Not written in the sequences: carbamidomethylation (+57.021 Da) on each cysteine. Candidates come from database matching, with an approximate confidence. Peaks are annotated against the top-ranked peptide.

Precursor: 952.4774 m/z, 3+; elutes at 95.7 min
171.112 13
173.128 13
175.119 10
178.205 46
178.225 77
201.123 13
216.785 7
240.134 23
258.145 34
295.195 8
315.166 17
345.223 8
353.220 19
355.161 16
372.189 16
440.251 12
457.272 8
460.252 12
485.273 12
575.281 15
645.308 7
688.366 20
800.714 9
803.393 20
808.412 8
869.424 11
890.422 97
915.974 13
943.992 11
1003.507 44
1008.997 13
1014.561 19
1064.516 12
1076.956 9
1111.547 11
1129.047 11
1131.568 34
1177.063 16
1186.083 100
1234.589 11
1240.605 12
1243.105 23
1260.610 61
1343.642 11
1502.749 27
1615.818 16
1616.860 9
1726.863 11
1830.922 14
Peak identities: 1186.083 [y19^2], 890.422 [y8], 1260.610 [y11], 1003.507 [y9], 1131.568 [y10], 258.145 [b3], 1502.749 [y12], 1243.105 [y20^2], 240.134 [b3-H2O], 803.393 [y7], 688.366 [y6], 353.220 [b4-H2O], 315.166 [internal SLN], 355.161 [internal PEQ], 1615.818 [y13], 1177.063 [y19-H2O^2], 372.189 [internal K[GG]E], 575.281 [y5], 1830.922 [y15], 171.112 [b2], 173.128 [internal IS-CO], 201.123 [internal IS], 915.974 [y15^2], 1008.997 [y16^2], 460.252 [y4], 485.273 [b5], 1240.605 [b11], 1064.516 [y17-NH3^2], 1129.047 [y18-NH3^2], 1234.589 [y20-NH3^2], 1726.863 [y14-NH3], 175.119 [y1], 345.223 [y3], 808.412 [y13^2]
Suggested sequence: GISLNPEQWSQLK[GG]EQISDIDDAVR (almost certain)
Modified residues: a diglycine remnant of ubiquitin on K13; Chemical formula: C122H195N35O44; Precursor mass error: +0.2 ppm; Bonds covered: 18 of 23; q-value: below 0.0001; Species: Homo sapiens; Order not shown by the fragments: G1-I2, P6-Q8, S10-Q11, A22-V23

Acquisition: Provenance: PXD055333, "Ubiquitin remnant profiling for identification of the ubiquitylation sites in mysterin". Sample origin: Homo sapiens. Experimental condition: strain: HEK293T; material: cells; genotype: mysterin RING finger mutant (H4014N) overexpression; extract: K-ε-GG ubiquitin remnant peptide enrichment. The digestion used trypsin. The instrument in this experiment was Orbitrap Fusion Lumos; ions were fragmented by HCD.